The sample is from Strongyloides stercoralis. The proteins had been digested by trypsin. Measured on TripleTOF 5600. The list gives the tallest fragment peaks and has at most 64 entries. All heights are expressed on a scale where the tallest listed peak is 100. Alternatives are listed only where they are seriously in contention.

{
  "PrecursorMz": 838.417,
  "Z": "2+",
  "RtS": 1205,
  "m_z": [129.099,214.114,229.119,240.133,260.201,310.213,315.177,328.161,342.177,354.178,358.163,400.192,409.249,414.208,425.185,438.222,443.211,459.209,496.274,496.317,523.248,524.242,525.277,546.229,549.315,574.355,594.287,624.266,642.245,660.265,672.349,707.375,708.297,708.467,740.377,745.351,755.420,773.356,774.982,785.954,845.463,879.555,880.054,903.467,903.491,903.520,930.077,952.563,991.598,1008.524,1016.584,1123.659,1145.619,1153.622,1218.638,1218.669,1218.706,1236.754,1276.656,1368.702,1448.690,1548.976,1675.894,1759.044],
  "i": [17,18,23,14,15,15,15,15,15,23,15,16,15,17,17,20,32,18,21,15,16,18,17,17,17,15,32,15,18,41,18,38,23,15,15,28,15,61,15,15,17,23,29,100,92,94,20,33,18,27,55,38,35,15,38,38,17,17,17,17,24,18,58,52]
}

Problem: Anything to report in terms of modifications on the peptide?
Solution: No, nothing to report.

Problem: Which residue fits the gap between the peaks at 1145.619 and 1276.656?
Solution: It works out to 131.037, which fits methionine (M) (residue mass 131.040).

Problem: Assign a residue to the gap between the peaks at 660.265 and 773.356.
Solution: The separation is 113.091, consistent with leucine or isoleucine (L/I) at residue mass 113.084.

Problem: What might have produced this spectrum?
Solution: GGLGDMEIPVLADFNK - fairly high, 90%

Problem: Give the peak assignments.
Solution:
310.213  internal-IPV
496.274  internal-PVLAD
523.248  y4
594.287  y5
642.245  b7-H2O
660.265  b7
707.375  y6
745.351  a8
773.356  b8
903.491  y8
1016.584  y9
1145.619  y10
1276.656  y11
1448.690  y13